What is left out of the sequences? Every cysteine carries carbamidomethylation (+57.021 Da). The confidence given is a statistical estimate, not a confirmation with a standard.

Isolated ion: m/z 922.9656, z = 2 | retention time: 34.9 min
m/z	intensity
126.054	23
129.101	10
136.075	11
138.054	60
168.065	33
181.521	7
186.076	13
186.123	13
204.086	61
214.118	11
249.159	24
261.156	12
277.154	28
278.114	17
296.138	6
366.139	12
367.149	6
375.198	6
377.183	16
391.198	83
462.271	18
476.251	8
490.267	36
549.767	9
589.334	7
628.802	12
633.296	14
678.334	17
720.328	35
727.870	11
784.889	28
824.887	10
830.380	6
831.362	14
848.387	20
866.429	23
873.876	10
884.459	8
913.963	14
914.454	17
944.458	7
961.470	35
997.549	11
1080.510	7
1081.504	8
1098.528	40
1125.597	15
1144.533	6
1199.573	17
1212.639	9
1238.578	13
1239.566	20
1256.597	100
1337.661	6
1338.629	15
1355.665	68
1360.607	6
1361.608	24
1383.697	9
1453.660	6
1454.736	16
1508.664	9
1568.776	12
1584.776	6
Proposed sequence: IYNVVGTHLQSGNSNNK
Match confidence: very high
Elemental formula: C78H125N25O27
Monoisotopic mass: 1843.9177 Da
Precursor mass error: -0.6 ppm
Explained intensity: 76%
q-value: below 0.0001
Protein: Endonuclease/exonuclease/phosphatase family protein (TGME49_249030, A0A125YSS0)
Protein's organism: Toxoplasma gondii
Residues the ladder does not order: G12-N13, N16-K17
Interpreted peaks: 129.101 = y1-H2O; 136.075 = Y immonium; 186.123 = internal-NV-CO; 214.118 = internal-NV; 249.159 = a2; 261.156 = y2; 277.154 = b2; 278.114 = internal-YN; 296.138 = internal-GTH; 375.198 = y3; 377.183 = internal-YNV; 391.198 = b3; 462.271 = a4; 476.251 = internal-YNVV; 490.267 = b4; 549.767 = y10²⁺; 589.334 = b5; 628.802 = y12²⁺; 633.296 = y6; 678.334 = y13²⁺; 720.328 = y7; 727.870 = y14²⁺; 784.889 = y15²⁺; 830.380 = y8-H2O; 831.362 = y8-NH3; 848.387 = y8; 866.429 = y16²⁺; 884.459 = b8; 913.963 = precursor-H2O²⁺; 914.454 = precursor-NH3²⁺; 961.470 = y9; 997.549 = b9; 1080.510 = y10-H2O; 1081.504 = y10-NH3; 1098.528 = y10; 1125.597 = b10; 1199.573 = y11; 1212.639 = b11; 1238.578 = y12-H2O; 1239.566 = y12-NH3; 1256.597 = y12; 1337.661 = y13-H2O; 1338.629 = y13-NH3; 1355.665 = y13; 1383.697 = b13; 1454.736 = y14; 1568.776 = y15; 1584.776 = b15

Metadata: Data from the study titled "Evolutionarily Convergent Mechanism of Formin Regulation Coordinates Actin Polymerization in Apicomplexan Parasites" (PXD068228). Sample source (organism): Toxoplasma gondii ME49. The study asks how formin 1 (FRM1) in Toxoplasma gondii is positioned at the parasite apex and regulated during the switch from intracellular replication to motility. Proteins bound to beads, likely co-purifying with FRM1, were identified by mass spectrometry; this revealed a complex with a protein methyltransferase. Experimental condition: strain: ME49; extract: in-gel tryptic digest. Proteins were subjected to digestion with trypsin. For these measurements the instrument was Orbitrap Eclipse.